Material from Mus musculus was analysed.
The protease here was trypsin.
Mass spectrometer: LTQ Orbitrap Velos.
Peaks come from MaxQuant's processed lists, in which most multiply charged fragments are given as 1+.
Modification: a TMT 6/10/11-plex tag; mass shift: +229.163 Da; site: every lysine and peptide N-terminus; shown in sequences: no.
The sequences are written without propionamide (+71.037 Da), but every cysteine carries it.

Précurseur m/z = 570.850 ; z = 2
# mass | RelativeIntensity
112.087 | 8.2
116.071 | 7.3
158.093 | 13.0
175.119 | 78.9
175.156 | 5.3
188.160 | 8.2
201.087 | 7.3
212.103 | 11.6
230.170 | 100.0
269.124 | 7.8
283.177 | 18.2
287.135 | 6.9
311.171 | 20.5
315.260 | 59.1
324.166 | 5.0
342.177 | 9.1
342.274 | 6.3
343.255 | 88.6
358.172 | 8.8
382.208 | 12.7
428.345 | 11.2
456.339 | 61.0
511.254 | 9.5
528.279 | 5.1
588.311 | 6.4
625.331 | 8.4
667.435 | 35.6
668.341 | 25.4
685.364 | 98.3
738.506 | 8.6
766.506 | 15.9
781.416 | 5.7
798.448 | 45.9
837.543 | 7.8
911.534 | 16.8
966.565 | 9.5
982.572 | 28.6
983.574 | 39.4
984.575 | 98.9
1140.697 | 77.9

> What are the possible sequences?
#1 IIPGGVAER - high, 99%

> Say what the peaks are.
112.087 is Imm-R-NH3; 158.093 is y1-NH3; 175.119 is y1; 201.087 is int AE; 212.103 is int PGG; 230.170 is cleaved tag; 287.135 is y2-NH3; 311.171 is int PGGV; 315.260 is a1; 343.255 is b1; 358.172 is y3-NH3; 382.208 is int PGGVA; 428.345 is a2; 456.339 is b2; 511.254 is int PGGVAE; 588.311 is y6; 667.435 is b5; 668.341 is y7-NH3; 685.364 is y7; 738.506 is a6; 766.506 is b6; 781.416 is y8-NH3; 798.448 is y8; 837.543 is b7; 1140.697 is parent